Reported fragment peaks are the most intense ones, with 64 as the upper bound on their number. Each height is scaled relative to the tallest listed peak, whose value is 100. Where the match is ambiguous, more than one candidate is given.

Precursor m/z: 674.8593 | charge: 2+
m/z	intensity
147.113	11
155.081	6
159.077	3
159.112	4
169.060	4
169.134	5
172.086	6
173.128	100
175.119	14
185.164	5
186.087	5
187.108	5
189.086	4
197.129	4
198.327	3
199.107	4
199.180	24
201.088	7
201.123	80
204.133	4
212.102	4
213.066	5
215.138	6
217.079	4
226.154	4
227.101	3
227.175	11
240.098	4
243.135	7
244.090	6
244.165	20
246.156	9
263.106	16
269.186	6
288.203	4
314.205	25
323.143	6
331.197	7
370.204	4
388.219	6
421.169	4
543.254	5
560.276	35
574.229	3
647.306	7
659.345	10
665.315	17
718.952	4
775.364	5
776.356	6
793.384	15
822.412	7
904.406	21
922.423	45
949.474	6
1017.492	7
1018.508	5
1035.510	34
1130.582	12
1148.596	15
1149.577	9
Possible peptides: {"TVIIEQSW(kyn)GSPK": "90%"}
Mods: oxidation to kynurenine on W8; Calculated mass: 1347.7034 Da; Intensity explained: 73%; Bond coverage: 9 of 11; Order not fixed by the main ion series: T1-V2, S7-W8
Peak assignments: y1 147.11, a2 173.13, internal II-28 199.18, b2 201.12, internal IE-28 215.14, y2-18 226.15, internal II 227.18, internal IE 243.14, y2 244.17, b3 314.21, y3 331.20, y4-18 370.20, y4 388.22, y5-18 560.28, y6-18 647.31, y6 665.32, y7-18 775.36, y7-17 776.36, y7 793.38, y8-18 904.41, y8 922.42, y9-18 1017.49, b9 1018.51, y9 1035.51, y10-18 1130.58, y10 1148.60

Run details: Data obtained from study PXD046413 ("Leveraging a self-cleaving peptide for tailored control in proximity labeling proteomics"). The material is from Homo sapiens. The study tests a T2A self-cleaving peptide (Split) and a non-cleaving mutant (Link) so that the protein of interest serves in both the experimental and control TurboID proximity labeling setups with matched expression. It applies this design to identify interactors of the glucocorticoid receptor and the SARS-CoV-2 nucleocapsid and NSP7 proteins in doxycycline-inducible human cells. Experimental condition: material: cells; extract: streptavidin pull-down of biotinylated proteins. Enzyme used for proteolysis: trypsin. Note that the instrument was Q Exactive HF. Where isotope peaks gave a fragment's charge, it was converted to its singly charged m/z.